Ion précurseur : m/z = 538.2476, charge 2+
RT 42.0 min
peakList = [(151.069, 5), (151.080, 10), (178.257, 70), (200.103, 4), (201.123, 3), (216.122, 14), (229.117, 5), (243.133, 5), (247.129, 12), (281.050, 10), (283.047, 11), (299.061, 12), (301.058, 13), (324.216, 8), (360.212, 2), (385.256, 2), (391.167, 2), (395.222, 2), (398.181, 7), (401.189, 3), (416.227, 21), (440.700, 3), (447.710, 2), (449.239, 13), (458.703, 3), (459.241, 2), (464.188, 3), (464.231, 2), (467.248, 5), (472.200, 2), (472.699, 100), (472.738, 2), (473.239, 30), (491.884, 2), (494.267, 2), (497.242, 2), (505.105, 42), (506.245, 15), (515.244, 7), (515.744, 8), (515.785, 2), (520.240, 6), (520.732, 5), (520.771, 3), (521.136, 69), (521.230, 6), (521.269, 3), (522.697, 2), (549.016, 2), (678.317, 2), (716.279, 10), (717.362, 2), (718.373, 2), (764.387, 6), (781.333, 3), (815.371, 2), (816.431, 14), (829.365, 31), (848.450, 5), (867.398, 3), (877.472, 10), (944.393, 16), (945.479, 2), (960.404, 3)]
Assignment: YPHNGM[Oxidation]IDL
Probability correct: 99%
Elemental formula: C47H70N12O15S
Precursor mass error: +0.2 ppm
Bond coverage: 5 of 8
From protein: Sodium/potassium-transporting ATPase subunit beta-3 (ATP1B3, P54709)
Observed mass: 1074.481 Da
Marked peaks:
472.699: b8^2
829.365: b7
944.393: b8
506.245: parent-CH4SO^2
247.129: y2
716.279: b6
398.181: b3
229.117: y2-H2O
464.188: b8-NH3^2
447.710: y8-H2O^2
678.317: y6
360.212: y3
815.371: y7
Probable second peptide in the scan: AQIKEM[Oxidation]VEL, 2+, precursor 538.78. Ions: b2 200.103, b6 717.362, y6 764.387, b7 816.431, y7 877.472

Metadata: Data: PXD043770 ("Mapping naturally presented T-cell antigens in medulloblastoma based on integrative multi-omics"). Sample organism: Homo sapiens. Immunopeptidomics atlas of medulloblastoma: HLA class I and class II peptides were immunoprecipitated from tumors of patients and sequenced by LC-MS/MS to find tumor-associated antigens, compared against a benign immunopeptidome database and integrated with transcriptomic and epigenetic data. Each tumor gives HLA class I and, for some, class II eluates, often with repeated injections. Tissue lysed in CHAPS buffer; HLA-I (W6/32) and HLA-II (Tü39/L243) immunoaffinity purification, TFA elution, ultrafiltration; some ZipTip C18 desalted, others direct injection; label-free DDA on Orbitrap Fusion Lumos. Recorded for this sample: material: brain tumor tissue; clinical group: medulloblastoma; extract: HLA class I immunoprecipitation (W6/32). No enzymatic digestion preceded the measurement of these peptides. The spectra come from Orbitrap Fusion Lumos, and fragmentation was by CID.